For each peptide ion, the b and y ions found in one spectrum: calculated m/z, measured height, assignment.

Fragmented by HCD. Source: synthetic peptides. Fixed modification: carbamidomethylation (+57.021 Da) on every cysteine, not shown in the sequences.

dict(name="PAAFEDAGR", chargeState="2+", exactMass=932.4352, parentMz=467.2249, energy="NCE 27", peaks={169.0972: (48, "b_2"), 175.1190: (2, "y_1"), 232.1404: (1, "y_2"), 240.1343: (28, "b_3"), 303.1775: (19, "y_3"), 347.6614: (2, "y_6++"), 387.2027: (4, "b_4"), 418.2045: (12, "y_4"), 516.2453: (2, "b_5"), 547.2471: (24, "y_5"), 631.2722: (4, "b_6"), 694.3155: (44, "y_6"), 765.3526: (100, "y_7"), 836.3897: (67, "y_8")})

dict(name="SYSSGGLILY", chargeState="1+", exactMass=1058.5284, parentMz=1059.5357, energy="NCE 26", peaks={251.1026: (2, "b_2"), 295.1652: (7, "y_2"), 338.1347: (2, "b_3"), 408.2493: (3, "y_3"), 482.1881: (2, "b_5"), 521.3334: (2, "y_4"), 539.2096: (13, "b_6"), 635.3763: (3, "y_6"), 652.2937: (93, "b_7"), 722.4083: (4, "y_7"), 765.3777: (100, "b_8"), 809.4404: (7, "y_8"), 878.4618: (46, "b_9")})

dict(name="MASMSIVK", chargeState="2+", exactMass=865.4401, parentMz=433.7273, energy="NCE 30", peaks={147.1128: (16, "y_1"), 203.0849: (27, "b_2"), 246.1812: (26, "y_2"), 290.1169: (7, "b_3"), 359.2653: (7, "y_3"), 446.2973: (16, "y_4"), 577.3378: (13, "y_5"), 664.3698: (100, "y_6"), 735.4069: (92, "y_7")})

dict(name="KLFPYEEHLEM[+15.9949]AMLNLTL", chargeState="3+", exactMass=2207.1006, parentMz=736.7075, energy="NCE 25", peaks={132.1019: (11, "y_1"), 233.1496: (58, "y_2"), 242.1863: (2, "b_2"), 346.2336: (3, "y_3"), 389.2547: (4, "b_3"), 460.2766: (1, "y_4"), 522.7611: (2, "b_8++"), 579.3031: (2, "b_9++"), 643.8244: (2, "b_10++"), 717.3421: (3, "b_11++"), 752.8607: (22, "b_12++"), 780.3759: (3, "y_13++"), 818.3809: (39, "b_13++"), 874.9230: (27, "b_14++"), 910.4339: (1, "y_15++"), 931.9444: (100, "b_15++"), 988.4865: (61, "b_16++"), 1039.0103: (6, "b_17++"), 1040.5101: (3, "y_17++")})

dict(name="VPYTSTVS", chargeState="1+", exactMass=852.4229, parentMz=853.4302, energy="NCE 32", peaks={197.1284: (100, "b_2"), 205.1183: (6, "y_2"), 360.1918: (59, "b_3"), 461.2395: (97, "b_4"), 548.2715: (25, "b_5"), 649.3192: (59, "b_6"), 748.3876: (20, "b_7"), 754.3618: (47, "y_7")})

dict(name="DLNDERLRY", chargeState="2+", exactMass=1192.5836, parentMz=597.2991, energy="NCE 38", peaks={182.0812: (68, "y_1"), 229.1183: (25, "b_2"), 304.1874: (28, "y_4++"), 338.1823: (13, "y_2"), 368.7086: (100, "y_5++"), 426.2221: (11, "y_6++"), 451.2664: (17, "y_3"), 458.1881: (3, "b_4"), 506.7621: (17, "b_8++"), 539.7856: (80, "y_8++"), 743.3318: (8, "b_6"), 965.4799: (12, "y_7")})

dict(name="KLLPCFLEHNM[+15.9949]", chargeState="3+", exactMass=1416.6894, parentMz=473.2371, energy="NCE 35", peaks={166.0532: (53, "y_1"), 178.1388: (1, "b_3++"), 226.6652: (3, "b_4++"), 242.1863: (15, "b_2"), 280.0962: (40, "y_2"), 306.6805: (5, "b_5++"), 330.1445: (10, "y_5++"), 355.2704: (100, "b_3"), 403.6787: (2, "y_6++"), 417.1551: (51, "y_3"), 452.3231: (27, "b_4"), 483.6940: (1, "y_7++"), 532.2204: (9, "y_8++"), 546.1977: (47, "y_4"), 569.8075: (2, "b_9++"), 612.3538: (70, "b_5"), 659.2817: (57, "y_5"), 759.4222: (30, "b_6"), 806.3502: (25, "y_6"), 966.3808: (4, "y_7")})

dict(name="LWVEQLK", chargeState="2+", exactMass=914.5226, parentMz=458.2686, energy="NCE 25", peaks={147.1128: (2, "y_1"), 260.1969: (2, "y_2"), 300.1707: (34, "b_2"), 388.2554: (3, "y_3"), 399.2391: (1, "b_3"), 401.7265: (6, "y_6++"), 517.2980: (14, "y_4"), 616.3665: (100, "y_5"), 802.4457: (24, "y_6")})